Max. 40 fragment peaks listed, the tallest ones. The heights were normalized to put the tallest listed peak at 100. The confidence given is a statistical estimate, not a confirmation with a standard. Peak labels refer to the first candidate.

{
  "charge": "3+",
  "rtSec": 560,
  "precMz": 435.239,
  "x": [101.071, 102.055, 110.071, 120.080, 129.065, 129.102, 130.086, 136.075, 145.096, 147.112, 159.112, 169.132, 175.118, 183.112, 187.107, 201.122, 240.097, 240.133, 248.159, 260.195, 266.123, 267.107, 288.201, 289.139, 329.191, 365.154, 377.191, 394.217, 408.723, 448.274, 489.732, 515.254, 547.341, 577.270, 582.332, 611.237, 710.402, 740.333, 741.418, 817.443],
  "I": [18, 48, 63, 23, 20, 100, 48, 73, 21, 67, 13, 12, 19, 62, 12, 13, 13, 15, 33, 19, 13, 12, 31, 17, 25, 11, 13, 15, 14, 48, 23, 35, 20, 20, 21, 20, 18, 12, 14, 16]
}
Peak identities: [(101.07, "imm. Q"), (102.06, "imm. E"), (110.07, "imm. H"), (120.08, "b2-H2O^2"), (129.10, "y1-H2O"), (130.09, "y1-NH3"), (136.08, "imm. Y"), (147.11, "y1"), (159.11, "internal-VS-CO"), (187.11, "internal-VS"), (240.13, "b2-NH3"), (260.20, "y2"), (266.12, "internal-QH"), (289.14, "b5-NH3^2"), (377.19, "b3-NH3"), (394.22, "b3"), (448.27, "y4"), (547.34, "y5"), (577.27, "b5-NH3"), (710.40, "y6"), (740.33, "b6-NH3")]
Peptide call: KQHAEYVSTLK
Reliability: 99%
Modified residues: none; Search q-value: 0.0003; Source protein: N(G),N(G)-dimethylarginine dimethylaminohydrolase 1-like (LOC116297031, A0A6P8I8P1); Stretches of unproven order: K1-H3, A4-E5, S8-T9

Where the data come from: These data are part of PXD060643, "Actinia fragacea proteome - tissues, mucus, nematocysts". The biological material was derived from Actinia fragacea. Experimental condition: extract: SDT buffer protein extract, trypsin digest. The enzyme used for digestion was trypsin. Data acquired on Q Exactive HF.